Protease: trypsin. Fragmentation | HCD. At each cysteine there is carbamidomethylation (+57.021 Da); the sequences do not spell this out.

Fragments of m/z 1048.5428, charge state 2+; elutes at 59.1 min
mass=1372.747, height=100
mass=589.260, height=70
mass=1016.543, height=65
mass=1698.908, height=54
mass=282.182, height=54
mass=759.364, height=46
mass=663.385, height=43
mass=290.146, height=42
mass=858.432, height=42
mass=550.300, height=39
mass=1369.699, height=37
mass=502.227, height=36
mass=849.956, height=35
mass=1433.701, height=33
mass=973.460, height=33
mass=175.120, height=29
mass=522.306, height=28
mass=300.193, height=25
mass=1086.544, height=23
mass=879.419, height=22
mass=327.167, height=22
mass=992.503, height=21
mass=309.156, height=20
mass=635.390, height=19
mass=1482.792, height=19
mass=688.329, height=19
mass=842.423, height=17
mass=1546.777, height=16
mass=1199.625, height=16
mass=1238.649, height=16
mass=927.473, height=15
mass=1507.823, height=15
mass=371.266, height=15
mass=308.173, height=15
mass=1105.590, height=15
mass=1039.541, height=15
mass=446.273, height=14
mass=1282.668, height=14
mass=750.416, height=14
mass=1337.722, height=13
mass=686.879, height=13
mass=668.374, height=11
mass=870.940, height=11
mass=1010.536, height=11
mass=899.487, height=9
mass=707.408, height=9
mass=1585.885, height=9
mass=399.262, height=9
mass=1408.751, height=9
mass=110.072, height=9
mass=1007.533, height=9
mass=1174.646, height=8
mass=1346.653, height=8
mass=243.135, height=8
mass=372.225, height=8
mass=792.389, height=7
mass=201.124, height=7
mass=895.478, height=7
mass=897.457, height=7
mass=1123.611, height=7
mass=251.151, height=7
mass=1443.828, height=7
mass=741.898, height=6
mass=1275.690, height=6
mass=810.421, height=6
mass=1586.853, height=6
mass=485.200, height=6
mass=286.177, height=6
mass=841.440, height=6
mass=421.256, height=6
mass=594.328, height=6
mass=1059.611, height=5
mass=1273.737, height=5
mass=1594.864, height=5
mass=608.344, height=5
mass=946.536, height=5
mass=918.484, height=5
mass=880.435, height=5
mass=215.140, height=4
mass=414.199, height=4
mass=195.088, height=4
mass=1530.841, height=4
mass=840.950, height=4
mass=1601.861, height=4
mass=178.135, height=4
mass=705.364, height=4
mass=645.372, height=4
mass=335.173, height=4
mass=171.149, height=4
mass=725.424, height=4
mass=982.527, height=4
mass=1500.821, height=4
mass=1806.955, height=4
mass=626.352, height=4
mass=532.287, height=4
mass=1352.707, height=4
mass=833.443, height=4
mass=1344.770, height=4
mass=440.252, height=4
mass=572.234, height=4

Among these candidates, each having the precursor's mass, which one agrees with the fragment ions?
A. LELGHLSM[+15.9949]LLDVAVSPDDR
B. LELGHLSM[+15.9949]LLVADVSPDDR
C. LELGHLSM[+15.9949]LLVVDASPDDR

A, that is, LELGHLSM[+15.9949]LLDVAVSPDDR. b and y ions matched in the spectrum: 28 for A, 25 for B and 23 for C.

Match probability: 99%
Fragment annotation:
- 110.072: imm H
- 175.120: y1
- 195.088: GH internal
- 215.140: a2
- 243.135: b2
- 251.151: HL internal
- 290.146: y2
- 308.173: LGH internal
- 421.256: LGHL internal
- 485.200: y4-17
- 502.227: y4
- 522.306: a5
- 532.287: b5-18
- 550.300: b5
- 572.234: y5-17
- 589.260: y5
- 635.390: a6
- 645.372: b6-18
- 663.385: b6
- 688.329: y6
- 750.416: b7
- 759.364: y7
- 810.421: y15-64^2
- 842.423: y15^2
- 858.432: y8
- 870.940: y16^2
- 895.478: y17-64^2
- 897.457: b8
- 927.473: y17^2
- 946.536: b9-64
- 973.460: y9
- 1010.536: b9
- 1016.543: precursor-64^2
- 1039.541: precursor-18^2
- 1086.544: y10
- 1123.611: b10
- 1174.646: b11-64
- 1199.625: y11
- 1238.649: b11
- 1282.668: y12-64
- 1337.722: b12
- 1346.653: y12
- 1369.699: y13-64
- 1408.751: b13
- 1433.701: y13
- 1443.828: b14-64
- 1482.792: y14-64
- 1507.823: b14
- 1546.777: y14
- 1594.864: b15
Apparently also in the isolation window: ISVVPTQPGLLLSSSGDGTLR [z=2] - b2 201.124, b3 300.193, b4 399.262, y4 446.273, b7 725.424, y8 792.389, y9 879.419, y10 992.503, y11 1105.590, y13 1275.690, y14 1372.747, y16 1601.861, y17 1698.908